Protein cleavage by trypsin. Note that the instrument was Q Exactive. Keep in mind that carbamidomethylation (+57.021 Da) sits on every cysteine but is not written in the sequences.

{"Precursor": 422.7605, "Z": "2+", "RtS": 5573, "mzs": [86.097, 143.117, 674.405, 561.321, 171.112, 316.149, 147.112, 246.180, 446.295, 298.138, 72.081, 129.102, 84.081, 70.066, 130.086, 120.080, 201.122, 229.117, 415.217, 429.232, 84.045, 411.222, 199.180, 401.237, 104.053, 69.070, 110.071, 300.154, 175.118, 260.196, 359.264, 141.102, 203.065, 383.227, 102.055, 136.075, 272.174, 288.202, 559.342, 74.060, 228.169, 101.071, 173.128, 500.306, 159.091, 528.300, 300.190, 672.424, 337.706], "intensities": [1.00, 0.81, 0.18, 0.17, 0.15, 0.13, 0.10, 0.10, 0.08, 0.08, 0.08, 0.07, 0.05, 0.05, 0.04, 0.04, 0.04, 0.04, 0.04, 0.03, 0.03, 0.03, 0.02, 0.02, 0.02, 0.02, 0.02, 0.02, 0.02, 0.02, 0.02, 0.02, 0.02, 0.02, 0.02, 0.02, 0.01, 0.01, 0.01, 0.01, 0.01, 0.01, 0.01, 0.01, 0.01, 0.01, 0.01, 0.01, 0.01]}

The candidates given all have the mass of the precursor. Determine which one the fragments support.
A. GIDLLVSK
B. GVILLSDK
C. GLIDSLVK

Option C, GLIDSLVK.

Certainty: 99%
Ions assigned: 147.112 -> y1 +K | 246.180 -> y2 +V | 359.264 -> y3 +L | 446.295 -> y4 +S | 561.321 -> y5 +D | 674.405 -> y6 +I | 337.706 -> y6^2+ | 171.112 -> b2 +GL | 129.102 -> y1-18 | 130.086 -> y1-17 | 228.169 -> y2-18 | 143.117 -> a2 | 173.128 -> int. SL-28 | 201.122 -> int. SL | 203.065 -> int. DS | 229.117 -> int. ID | 298.138 -> int. IDS-18 | 300.190 -> int. SLV | 316.149 -> int. IDS | 415.217 -> int. DSLV | 429.232 -> int. LIDS | 72.081 -> V immonium | 84.081 -> K-17 immonium | 86.097 -> L/I immonium